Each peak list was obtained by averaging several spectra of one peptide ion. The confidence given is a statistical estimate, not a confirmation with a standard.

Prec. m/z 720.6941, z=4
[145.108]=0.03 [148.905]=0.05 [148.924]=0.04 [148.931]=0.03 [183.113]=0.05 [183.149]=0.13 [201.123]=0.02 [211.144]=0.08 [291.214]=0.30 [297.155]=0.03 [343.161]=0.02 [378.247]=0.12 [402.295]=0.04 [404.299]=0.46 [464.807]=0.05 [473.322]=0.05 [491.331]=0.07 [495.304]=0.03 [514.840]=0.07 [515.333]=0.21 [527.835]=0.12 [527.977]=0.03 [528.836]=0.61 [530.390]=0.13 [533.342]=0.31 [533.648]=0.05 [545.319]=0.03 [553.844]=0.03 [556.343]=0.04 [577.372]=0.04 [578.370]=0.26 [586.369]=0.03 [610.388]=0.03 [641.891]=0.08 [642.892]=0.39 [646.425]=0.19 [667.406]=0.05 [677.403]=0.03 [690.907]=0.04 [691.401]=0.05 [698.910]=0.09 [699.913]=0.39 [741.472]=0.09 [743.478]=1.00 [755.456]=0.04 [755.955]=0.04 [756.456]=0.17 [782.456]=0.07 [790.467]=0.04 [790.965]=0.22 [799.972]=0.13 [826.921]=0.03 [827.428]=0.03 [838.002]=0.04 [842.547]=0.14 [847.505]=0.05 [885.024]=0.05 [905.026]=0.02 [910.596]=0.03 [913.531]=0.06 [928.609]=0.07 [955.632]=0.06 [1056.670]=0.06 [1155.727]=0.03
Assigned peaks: 291.214 = y1 | 404.299 = y2 | 533.342 = y3 | 646.425 = y4 | 743.478 = y5 | 842.547 = y6 | 955.632 = y7 | 741.472 = y13(2+) | 530.390 = b2 | 928.609 = b6 | 464.807 = b6(2+) | 1056.670 = b7 | 528.836 = b7(2+) | 1155.727 = b8 | 578.370 = b8(2+) | 642.892 = b9(2+) | 699.913 = b10(2+) | 756.456 = b11(2+) | 799.972 = b12(2+) | 885.024 = b14(2+) | 913.531 = b15(2+) | 515.333 = y3-18 | 910.596 = b6-18 | 690.907 = b10-18(2+) | 691.401 = b10-17(2+) | 790.965 = b12-18(2+) | 847.505 = b13-18(2+) | 905.026 = b15-17(2+) | 183.113 = internal-IS-18 | 183.149 = internal-PL-28 | 201.123 = internal-IS | 211.144 = internal-PL | 343.161 = internal-VEN | 145.108 = tag ion
ID: [+144.1021]-IK[+144.1021]PSTLQVENISIGGVLVPLELK[+144.1021]
Confidence in the match: very high
Mods: an iTRAQ 4-plex tag on the N-terminus, an iTRAQ 4-plex tag on K2 and an iTRAQ 4-plex tag on K23
Chemical formula: C124[13C]9H231N30[15N]3O36
Explained intensity: 80%
Residues whose order the peaks leave open: I1-K2, P3-L6, I13-G14

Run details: Sampled organism(s): Plasmodium falciparum. The fragmentation method was HCD.